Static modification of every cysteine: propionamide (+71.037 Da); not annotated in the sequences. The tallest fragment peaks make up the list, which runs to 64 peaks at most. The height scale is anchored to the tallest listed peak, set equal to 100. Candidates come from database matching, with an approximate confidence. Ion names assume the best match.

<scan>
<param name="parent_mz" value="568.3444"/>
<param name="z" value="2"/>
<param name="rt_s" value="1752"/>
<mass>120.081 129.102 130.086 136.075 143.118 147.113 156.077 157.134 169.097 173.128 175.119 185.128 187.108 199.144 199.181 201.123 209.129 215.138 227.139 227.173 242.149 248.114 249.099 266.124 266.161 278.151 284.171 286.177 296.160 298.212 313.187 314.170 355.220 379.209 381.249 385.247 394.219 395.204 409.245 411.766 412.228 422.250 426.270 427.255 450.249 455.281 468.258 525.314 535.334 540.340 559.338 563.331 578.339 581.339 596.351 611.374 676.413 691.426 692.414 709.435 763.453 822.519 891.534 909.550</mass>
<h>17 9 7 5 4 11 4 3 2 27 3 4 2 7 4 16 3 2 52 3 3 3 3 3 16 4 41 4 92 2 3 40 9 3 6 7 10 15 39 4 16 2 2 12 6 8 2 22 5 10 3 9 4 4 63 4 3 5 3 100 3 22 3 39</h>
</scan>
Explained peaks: y6 (709.435), b3-H2O (296.160), y5 (596.351), b2 (227.139), y2 (284.171), b3 (314.170), y8 (909.550), b4-H2O (409.245), int SI-CO (173.128), y7 (822.519), y4 (525.314), y3 (412.228), int SI (201.123), y2-H2O (266.161), y3-NH3 (395.204), b4 (427.255), y1 (147.113), y3-H2O (394.219), b5 (540.340), y1-H2O (129.102), y6²⁺ (355.220), y8²⁺ (455.281), a2 (199.144), int SILA (385.247), y1-NH3 (130.086), int AIQH (450.249), int IL-CO (199.181), a3 (286.177), int LA (185.128), y7²⁺ (411.766), b6 (611.374), int AIQ (313.187), int IQH (379.209), int QH (266.124), int IQ (242.149), y6-NH3 (692.414), int IL (227.173), y8-H2O (891.534), int LA-CO (157.134), b2-H2O (209.129), precursor-H2O²⁺ (559.338), int VS-H2O (169.097), int LAIQ (426.270), int VS (187.108), int ILA (298.212)
Matches:
1. (fo)-VVSILAIQHK | 90%
Theoretical neutral mass: 1134.6761 Da
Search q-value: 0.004
Observed mass: 1134.674 Da
Residues whose order the peaks leave open: V1-V2

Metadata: The digestion used trypsin. The fragmentation method was HCD, and the measurements were made on Orbitrap Exploris 240.